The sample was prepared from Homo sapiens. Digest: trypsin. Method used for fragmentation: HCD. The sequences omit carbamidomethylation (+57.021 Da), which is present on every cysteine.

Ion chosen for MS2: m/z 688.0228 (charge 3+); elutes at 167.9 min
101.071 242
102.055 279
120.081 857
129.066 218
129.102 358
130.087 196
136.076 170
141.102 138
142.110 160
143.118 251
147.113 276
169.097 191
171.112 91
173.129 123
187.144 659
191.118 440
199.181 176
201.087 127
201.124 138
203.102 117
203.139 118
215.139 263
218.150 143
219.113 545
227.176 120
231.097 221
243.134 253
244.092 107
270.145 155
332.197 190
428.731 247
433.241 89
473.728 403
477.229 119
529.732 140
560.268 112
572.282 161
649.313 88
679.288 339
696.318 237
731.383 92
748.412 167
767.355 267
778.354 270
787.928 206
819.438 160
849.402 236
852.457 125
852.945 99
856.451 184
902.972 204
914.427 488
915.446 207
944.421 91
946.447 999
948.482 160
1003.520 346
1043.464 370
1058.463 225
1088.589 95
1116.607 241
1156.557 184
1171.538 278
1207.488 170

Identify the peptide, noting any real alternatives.
GAETELVRFLPAVSDENSK [0.99]

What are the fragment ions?
a2 (101.071) | E immonium (102.055) | F immonium (120.081) | b2 (129.066) | y1-H2O (129.102) | y1-NH3 (130.087) | y1 (147.113) | b8++ (428.731) | y9++ (473.728) | y4 (477.229) | y6 (679.288) | y13++ (731.383) | y7 (778.354) | y14++ (787.928) | y8 (849.402) | y15++ (852.457) | b8 (856.451) | y16++ (902.972) | y9 (946.447) | b9 (1003.520) | b10 (1116.607)

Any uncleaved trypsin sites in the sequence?
1 (after R8).